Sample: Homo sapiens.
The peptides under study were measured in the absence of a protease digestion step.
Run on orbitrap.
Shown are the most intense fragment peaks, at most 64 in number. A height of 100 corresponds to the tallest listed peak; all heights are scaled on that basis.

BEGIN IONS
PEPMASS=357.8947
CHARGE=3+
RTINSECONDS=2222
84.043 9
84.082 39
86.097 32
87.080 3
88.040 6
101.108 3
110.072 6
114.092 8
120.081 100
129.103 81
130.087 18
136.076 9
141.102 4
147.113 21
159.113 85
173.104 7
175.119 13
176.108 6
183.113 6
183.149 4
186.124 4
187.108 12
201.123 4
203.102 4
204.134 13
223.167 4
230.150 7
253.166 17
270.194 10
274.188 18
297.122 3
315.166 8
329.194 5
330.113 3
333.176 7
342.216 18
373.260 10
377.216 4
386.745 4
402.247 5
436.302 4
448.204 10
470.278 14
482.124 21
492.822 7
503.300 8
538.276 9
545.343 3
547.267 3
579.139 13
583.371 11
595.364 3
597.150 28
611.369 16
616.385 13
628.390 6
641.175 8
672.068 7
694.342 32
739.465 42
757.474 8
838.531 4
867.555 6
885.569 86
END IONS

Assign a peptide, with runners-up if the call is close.
SVIRPPFKK - confident, 99%

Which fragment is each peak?
120.081 [F immonium], 885.569 [y7], 159.113 [a2], 129.103 [y1-18], 84.082 [K-17 immonium], 86.097 [L/I immonium], 147.113 [y1], 130.087 [y1-17], 470.278 [int PPFK], 616.385 [y5], 187.108 [b2], 492.822 [y8(2+)], 386.745 [y6(2+)], 101.108 [K immonium]

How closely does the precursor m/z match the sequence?
Taking 357.8940 as the calculated m/z, the error equals +2.1 ppm.

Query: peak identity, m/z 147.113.
You are looking at y1 at m/z 147.113, which corresponds to the last residue (K), charge 1+.

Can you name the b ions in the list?
b2.

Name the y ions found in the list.
y1, y5, y6, y7 and y8.